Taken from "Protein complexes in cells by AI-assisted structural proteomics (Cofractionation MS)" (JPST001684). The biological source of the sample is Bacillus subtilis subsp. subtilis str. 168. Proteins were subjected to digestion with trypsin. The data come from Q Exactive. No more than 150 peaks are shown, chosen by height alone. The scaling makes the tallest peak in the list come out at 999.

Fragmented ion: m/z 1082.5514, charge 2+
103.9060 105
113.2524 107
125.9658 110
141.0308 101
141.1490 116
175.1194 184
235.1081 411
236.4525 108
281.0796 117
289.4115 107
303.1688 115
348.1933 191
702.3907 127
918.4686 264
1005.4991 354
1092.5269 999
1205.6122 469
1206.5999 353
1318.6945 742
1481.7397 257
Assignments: 175.1194: y1 | 702.3907: y7 | 918.4686: y9 | 1005.4991: y10 | 1092.5269: y11 | 1205.6122: y12 | 1318.6945: y13 | 235.1081: b2 | 348.1933: b3
Best candidate: YALATYYLLSSSEASANLAR
Estimated confidence: confident
Runners-up: none
Mods: none | Elemental formula: C97H150N24O32 | Precursor mass error: +1.6 ppm | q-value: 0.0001 | Protein match: Glutamyl-tRNA(Gln) amidotransferase subunit A (gatA, O06491) | Species: Bacillus subtilis | Precursor neutral mass: 2163.088 Da